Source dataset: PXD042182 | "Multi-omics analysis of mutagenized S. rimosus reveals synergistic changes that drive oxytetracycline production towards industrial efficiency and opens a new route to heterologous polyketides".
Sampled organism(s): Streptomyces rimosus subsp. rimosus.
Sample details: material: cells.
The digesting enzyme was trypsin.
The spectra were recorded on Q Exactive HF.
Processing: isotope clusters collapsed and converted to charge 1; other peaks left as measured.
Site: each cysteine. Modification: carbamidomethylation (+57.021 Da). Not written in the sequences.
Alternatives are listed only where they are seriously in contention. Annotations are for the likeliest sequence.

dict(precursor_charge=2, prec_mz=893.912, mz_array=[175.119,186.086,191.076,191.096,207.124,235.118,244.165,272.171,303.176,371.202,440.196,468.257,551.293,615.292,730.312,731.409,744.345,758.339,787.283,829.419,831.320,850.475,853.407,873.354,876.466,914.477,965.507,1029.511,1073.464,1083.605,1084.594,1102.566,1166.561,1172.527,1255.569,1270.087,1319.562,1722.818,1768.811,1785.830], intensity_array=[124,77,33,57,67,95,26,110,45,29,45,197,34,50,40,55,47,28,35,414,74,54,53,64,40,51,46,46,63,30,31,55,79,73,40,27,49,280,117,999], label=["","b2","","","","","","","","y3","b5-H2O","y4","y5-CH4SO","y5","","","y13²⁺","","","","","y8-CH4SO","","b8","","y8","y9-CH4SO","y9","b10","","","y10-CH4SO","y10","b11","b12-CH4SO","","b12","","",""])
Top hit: NANSAYHDTVVM[Oxidation]PHSK
Estimated confidence: near certain, 99%
Other contenders: n/a
Modified residues: oxidation on M12 | Theoretical neutral mass: 1785.8104 Da | Cleavages seen: 9 of 15 | Taxon: Streptomyces rimosus | Residues the ladder does not order: N1-A2, S4-Y6, T9-V10, H14-K16